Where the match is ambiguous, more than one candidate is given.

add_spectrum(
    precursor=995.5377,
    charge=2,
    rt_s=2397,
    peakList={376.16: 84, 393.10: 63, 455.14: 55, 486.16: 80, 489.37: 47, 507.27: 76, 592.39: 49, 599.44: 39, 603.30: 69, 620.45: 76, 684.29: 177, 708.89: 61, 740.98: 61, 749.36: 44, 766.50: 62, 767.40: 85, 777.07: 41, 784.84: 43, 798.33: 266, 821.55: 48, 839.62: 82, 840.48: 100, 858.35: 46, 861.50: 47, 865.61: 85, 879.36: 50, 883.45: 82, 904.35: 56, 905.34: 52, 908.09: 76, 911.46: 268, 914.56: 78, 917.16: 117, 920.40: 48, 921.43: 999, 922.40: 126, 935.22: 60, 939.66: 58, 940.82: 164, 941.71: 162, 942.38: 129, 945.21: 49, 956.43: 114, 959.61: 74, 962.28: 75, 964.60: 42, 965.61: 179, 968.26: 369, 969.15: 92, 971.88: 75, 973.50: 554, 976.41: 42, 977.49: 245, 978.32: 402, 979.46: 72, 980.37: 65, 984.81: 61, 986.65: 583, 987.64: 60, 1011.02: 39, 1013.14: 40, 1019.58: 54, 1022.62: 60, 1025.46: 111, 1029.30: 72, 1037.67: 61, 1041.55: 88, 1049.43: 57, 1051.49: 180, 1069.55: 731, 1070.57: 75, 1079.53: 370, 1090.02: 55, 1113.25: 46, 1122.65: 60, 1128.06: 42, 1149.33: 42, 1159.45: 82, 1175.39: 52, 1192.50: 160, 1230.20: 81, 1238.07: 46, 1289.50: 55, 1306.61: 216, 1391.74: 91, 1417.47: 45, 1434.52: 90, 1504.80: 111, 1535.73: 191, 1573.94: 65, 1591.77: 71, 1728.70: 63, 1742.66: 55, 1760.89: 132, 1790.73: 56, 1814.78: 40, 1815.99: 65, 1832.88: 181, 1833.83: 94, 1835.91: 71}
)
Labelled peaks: 486.16 is y(4) | 767.40 is y(7) | 921.43 is y(9) | 1022.62 is y(10) | 1079.53 is y(11) | 1192.50 is y(12) | 1306.61 is y(13) | 1535.73 is y(15) | 455.14 is b(2) | 684.29 is b(4) | 798.33 is b(5) | 911.46 is b(6) | 1069.55 is b(8) | 1391.74 is b(12) | 1504.80 is b(13) | 1591.77 is b(14) | 1815.99 is b(16) | 749.36 is y(7)-H2O | 904.35 is y(9)-NH3 | 1289.50 is y(13)-NH3 | 1051.49 is b(8)-H2O | 1573.94 is b(14)-H2O | 883.45 is a(6) | 1041.55 is a(8) | 986.65 is precursor-H2O++ | 922.40 is y(9) isotope | 1070.57 is b(8) isotope
Best match: (tmt)-PQTQNLGTPGPALSHSR
Confidence in the match: secure
Mass error: +0.7 ppm; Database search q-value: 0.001; Organism: Homo sapiens

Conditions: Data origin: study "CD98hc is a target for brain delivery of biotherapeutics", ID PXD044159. Taxon: Homo sapiens. Protease: trypsin. The mass spectrometer used was Orbitrap Fusion, with CID as the fragmentation method. MS2 resolution: low (0.5 m/z tolerance).